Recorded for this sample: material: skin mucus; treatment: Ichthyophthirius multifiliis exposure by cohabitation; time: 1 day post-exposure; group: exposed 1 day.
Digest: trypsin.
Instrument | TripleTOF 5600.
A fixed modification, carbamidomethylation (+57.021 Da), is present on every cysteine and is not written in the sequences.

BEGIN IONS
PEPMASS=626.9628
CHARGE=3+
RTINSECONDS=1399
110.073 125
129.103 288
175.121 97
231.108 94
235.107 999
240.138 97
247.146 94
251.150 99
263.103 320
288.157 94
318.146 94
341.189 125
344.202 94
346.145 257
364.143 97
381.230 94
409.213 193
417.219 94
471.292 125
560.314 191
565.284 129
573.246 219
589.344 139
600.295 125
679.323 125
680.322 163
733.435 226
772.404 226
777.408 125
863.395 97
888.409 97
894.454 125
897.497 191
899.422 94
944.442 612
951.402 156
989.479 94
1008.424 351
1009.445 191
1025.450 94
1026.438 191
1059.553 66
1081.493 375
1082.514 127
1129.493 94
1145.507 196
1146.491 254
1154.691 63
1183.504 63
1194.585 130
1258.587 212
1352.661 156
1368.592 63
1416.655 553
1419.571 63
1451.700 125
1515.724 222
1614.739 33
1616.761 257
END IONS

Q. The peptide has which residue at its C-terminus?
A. Arginine [R].

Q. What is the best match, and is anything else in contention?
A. DFTVSALHGDM[Oxidation]EQKER
Reliability: near certain

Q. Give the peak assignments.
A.
  175.121 y1
  560.314 y4
  951.402 y7
  1008.424 y8
  1145.507 y9
  573.246 y9++
  1258.587 y10
  1416.655 y12
  1515.724 y13
  1616.761 y14
  263.103 b2
  944.442 y8-CH4SO
  1194.585 y10-CH4SO
  1352.661 y12-CH4SO
  346.145 b3-H2O
  1025.450 b10-H2O
  235.107 a2
  251.150 int. LH
  288.157 int. TVS
  110.073 immonium H

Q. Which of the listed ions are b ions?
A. b2.